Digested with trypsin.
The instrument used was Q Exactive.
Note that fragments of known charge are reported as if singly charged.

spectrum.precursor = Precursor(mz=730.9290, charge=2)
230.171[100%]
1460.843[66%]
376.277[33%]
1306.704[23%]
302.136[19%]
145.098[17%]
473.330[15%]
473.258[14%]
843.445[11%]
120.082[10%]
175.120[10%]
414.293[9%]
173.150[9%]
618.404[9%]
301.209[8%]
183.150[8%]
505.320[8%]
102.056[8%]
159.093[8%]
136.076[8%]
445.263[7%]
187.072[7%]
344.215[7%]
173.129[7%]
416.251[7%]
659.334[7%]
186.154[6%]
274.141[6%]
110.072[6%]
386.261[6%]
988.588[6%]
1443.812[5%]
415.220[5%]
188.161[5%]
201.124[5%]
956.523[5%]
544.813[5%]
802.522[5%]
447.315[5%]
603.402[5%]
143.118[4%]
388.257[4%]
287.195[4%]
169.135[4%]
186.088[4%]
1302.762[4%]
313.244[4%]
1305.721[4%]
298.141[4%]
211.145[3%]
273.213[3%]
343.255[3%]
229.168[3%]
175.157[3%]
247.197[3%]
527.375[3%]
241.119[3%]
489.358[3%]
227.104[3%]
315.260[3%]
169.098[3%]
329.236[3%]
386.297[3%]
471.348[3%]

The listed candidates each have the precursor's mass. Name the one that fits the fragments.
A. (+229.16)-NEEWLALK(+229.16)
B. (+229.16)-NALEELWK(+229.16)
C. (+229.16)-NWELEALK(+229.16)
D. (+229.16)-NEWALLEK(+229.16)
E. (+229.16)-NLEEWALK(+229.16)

Choice D ((+229.16)-NEWALLEK(+229.16)).

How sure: 0.98
What each peak is: 376.277 [y1 +K(+229.16)]; 505.320 [y2 +E]; 618.404 [y3 +L]; 802.522 [y5 +AL]; 988.588 [y6 +W]; 344.215 [b1 +(+229.16)-N]; 473.258 [b2 +E]; 659.334 [b3 +W]; 843.445 [b5 +AL]; 956.523 [b6 +L]; 445.263 [a2]; 1460.843 [precursor]; 102.056 [imm E]; 159.093 [imm W]; 230.171 [intact tag]